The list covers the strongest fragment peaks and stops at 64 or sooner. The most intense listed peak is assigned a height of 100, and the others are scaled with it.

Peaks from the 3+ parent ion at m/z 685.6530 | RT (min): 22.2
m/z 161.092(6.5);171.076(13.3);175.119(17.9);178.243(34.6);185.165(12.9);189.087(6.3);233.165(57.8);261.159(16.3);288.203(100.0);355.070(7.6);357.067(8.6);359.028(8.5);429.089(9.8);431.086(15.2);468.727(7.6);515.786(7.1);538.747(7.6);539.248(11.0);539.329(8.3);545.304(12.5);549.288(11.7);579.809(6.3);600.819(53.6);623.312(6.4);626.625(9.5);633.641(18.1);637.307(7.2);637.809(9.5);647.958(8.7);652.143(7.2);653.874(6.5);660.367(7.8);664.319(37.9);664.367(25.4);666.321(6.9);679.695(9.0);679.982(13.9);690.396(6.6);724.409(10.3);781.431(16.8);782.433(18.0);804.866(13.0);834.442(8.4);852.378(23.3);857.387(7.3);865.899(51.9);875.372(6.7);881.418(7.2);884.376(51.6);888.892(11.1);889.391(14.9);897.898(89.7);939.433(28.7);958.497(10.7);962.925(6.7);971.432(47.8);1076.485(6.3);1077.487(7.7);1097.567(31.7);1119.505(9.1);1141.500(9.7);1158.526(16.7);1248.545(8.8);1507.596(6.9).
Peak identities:
- y1, 175.12
- y2, 288.20
- y5, 660.37
- y7^2+, 468.73
- y13^2+, 804.87
- y15^2+, 897.90
- y16^2+, 971.43
- y16^3+, 647.96
- b2, 261.16
- b10, 1119.51
- b11, 1248.55
- b15^2+, 884.38
- y15-64^2+, 865.90
- y15-18^2+, 888.89
- y15-17^2+, 889.39
- y16-64^2+, 939.43
- y16-17^2+, 962.93
- b13-17, 1507.60
- b15-18^2+, 875.37
- a2, 233.17
- precursor-64^3+, 664.32
- precursor-17^3+, 679.98
Interpretation: LFGESRGENEEM(ox)EKDLR - 0.99
Chemical formula: C84H135N25O33S
Monoisotopic mass: 2053.9375 Da
Cleavages seen: 8 of 16
Protein match: Laminin subunit alpha-2 (LAMA2, P24043)
Taxon: Homo sapiens

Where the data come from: This sample is of Homo sapiens origin. Sample conditions: material: post mortem brain cortex. Protein digestion was performed with trypsin. Fragment spectra were generated by HCD and measured on Orbitrap Fusion Lumos.